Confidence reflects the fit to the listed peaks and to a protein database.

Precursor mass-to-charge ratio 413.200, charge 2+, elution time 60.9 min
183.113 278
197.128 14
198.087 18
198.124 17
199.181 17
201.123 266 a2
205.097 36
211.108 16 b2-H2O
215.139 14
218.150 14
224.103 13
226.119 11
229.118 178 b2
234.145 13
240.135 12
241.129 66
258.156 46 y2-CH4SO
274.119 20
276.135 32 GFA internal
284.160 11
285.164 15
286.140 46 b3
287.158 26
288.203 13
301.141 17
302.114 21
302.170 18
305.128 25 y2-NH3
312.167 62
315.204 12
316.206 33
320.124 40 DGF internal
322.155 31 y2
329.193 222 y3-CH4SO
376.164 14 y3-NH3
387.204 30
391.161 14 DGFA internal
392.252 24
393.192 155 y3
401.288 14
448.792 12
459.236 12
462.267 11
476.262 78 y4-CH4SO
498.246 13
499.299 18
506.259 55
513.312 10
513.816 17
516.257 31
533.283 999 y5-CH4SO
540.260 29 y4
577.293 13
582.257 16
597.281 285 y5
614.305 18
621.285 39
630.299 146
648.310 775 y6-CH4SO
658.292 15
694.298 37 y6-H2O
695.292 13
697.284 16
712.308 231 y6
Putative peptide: LDGFAM(+15.99)R 99%
PTMs: oxidation on M6 | Elemental formula: C35H56N10O11S | Calculated monoisotopic mass: 824.3851 Da | Explained intensity: 73% | Bonds covered: 5 of 6 | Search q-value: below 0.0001 | Measured neutral mass: 824.385 Da | Residues whose order the peaks leave open: M6-R7

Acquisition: This one is from Chlorobaculum tepidum TLS. Sample details: material: whole cell lysate; time: 40 hours post incubation. Protease used: trypsin. The spectra were recorded with HCD fragmentation.